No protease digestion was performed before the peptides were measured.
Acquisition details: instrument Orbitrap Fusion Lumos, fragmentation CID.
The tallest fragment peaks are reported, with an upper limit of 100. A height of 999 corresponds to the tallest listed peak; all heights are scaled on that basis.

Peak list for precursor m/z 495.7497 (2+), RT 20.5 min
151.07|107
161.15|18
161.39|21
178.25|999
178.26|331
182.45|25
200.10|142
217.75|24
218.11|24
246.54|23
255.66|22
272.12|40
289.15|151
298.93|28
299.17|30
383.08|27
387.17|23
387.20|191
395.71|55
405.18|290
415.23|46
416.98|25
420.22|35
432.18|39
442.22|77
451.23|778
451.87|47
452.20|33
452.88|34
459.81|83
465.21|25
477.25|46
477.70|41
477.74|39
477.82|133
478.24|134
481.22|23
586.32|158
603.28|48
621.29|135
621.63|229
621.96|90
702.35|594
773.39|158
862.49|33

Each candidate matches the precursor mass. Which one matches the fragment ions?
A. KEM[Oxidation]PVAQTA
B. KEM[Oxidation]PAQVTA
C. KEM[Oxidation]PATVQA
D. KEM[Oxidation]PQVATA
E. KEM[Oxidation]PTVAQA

E.

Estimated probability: 99%
Annotated peaks: 200.10 = y2-H2O, 218.11 = y2, 272.12 = y3-NH3, 289.15 = y3, 299.17 = int(VAQ), 387.17 = b3-H2O, 387.20 = b7++, 405.18 = b3, 442.22 = b8-H2O++, 451.23 = b8++, 586.32 = y6, 603.28 = b5, 702.35 = b6, 773.39 = b7